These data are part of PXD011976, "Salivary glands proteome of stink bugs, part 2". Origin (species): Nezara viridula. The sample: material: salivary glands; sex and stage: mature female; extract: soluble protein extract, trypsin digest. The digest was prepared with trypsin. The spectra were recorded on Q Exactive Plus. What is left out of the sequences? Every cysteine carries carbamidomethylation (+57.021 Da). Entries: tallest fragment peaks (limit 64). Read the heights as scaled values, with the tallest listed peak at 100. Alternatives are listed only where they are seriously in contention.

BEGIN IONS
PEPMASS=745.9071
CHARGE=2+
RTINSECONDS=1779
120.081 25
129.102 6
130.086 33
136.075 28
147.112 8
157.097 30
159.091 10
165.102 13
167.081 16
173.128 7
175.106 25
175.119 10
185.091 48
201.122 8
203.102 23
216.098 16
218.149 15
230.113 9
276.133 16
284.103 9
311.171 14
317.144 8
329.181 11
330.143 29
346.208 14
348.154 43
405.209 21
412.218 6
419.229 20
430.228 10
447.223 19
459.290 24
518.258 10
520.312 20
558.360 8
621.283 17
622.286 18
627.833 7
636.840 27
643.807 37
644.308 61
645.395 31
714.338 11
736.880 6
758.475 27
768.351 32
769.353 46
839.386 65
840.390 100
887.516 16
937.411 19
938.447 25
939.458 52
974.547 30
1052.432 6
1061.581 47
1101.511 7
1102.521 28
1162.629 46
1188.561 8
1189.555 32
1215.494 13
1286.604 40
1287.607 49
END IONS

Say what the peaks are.
y1 +K (147.112), y2 +A (218.149), y3 +Q (346.208), y4 +L (459.290), y5 +V (558.360), y6 +S (645.395), y7 +L (758.475), y8 +E (887.516), y9 +S (974.547), y10 +S (1061.581), y11 +T (1162.629), b2 +LS (201.122), b3 +Q (329.181), b4 +T (430.228), y1-H2O (129.102), y1-NH3 (130.086), y12-H2O(2+) (636.840), b3-H2O (311.171), b4-H2O (412.218), a2 (173.128), SQT internal (317.144)

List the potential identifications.
LSQTSSELSVLQAK
Confidence: 99%

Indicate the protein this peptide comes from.
Cell division cycle and apoptosis regulator protein 1 (NEZAVI_LOCUS13907, A0A9P0HPG6), residues 1022 to 1035.

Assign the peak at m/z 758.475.
The peak at m/z 758.475 comes from y7, that is, the last 7 residues (LSVLQAK), charge 1+.

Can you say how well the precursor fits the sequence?
Using the theoretical m/z of 745.9067, one obtains an error of +0.6 ppm.

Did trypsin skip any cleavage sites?
Zero.